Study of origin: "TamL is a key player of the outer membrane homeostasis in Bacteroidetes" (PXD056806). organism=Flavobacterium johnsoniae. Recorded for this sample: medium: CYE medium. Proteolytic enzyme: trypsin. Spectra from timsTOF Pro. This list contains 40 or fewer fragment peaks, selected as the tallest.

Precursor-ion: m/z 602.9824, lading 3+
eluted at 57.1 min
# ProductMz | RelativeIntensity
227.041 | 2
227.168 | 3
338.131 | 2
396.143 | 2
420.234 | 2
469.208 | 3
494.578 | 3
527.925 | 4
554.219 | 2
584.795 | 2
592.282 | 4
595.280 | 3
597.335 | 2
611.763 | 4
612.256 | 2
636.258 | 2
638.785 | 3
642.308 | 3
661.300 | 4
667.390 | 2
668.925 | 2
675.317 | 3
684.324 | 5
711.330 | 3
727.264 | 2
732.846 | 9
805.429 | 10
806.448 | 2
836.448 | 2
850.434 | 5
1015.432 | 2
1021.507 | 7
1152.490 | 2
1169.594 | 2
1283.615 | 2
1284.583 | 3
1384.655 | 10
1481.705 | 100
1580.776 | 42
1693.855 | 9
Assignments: y5 (597.335), y7 +HA (805.429), y9 +SE (1021.507), y10^2 +F (584.795), y11 +D (1283.615), y11^2 (642.308), y12 +T (1384.655), y13 +P (1481.705), y14 +V (1580.776), y15 +L (1693.855), y12-NH3^2 (684.324), y13-NH3^2 (732.846)
Proposed peptide: ILVPTDFSEHAEHALK
Match probability: 0.99
Elemental formula: C82H127N21O25 | Precursor mass error: -3.2 ppm | Neutral mass: 1805.925 Da | Stretches of unproven order: S8-E9, H10-A11, E12-K16